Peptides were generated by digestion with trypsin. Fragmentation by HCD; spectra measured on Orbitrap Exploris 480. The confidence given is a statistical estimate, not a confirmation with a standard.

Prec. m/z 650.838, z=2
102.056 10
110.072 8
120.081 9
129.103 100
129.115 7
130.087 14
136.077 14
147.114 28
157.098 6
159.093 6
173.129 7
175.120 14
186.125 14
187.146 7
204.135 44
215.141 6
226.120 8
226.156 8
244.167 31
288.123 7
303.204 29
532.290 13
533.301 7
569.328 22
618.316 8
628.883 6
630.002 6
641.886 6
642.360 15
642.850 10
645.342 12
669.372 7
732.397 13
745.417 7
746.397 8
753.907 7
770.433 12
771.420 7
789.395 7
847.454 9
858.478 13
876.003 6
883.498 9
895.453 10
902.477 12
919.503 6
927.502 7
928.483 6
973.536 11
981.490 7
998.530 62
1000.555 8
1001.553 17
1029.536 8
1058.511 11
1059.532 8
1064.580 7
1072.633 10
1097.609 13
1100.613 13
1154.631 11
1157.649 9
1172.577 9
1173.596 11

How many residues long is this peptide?
10 residues.

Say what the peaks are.
129.10	y1-H2O
244.17	y2
147.11	y1
569.33	y5
130.09	y1-NH3
136.08	immonium Y
732.40	y6
1058.51	y8
895.45	y7
1172.58	y9
226.12	b2-NH3
226.16	y2-H2O

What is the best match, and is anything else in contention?
KNYYYPDLPK [0.99]
Likely interfering peptide: RVNLGETLDVGK/2 at m/z 650.87, with y2 204.14, y3 303.20, b6 669.37, b8 883.50, b9 998.53